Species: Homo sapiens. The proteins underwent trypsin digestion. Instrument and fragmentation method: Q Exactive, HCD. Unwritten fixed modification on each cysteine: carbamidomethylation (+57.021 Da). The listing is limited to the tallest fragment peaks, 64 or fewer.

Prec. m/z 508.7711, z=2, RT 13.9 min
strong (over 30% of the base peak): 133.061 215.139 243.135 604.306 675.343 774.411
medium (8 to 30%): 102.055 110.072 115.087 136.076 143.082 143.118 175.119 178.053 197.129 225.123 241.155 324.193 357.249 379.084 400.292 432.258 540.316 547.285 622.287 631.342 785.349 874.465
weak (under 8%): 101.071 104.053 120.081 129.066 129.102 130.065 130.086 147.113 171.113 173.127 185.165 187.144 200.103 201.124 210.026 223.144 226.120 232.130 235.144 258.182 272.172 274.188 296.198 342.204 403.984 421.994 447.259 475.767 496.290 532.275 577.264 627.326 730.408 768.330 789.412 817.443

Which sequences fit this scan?
ELVAGDSAVR 99%

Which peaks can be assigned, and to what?
101.07 -> int(AG-CO); 102.06 -> a1; 129.07 -> int(AG); 143.12 -> int(VA-CO); 171.11 -> int(VA); 175.12 -> y1; 215.14 -> a2; 225.12 -> b2-H2O; 243.14 -> b2; 274.19 -> y2; 324.19 -> b3-H2O; 342.20 -> b3; 432.26 -> y4; 547.29 -> y5; 604.31 -> y6; 675.34 -> y7; 774.41 -> y8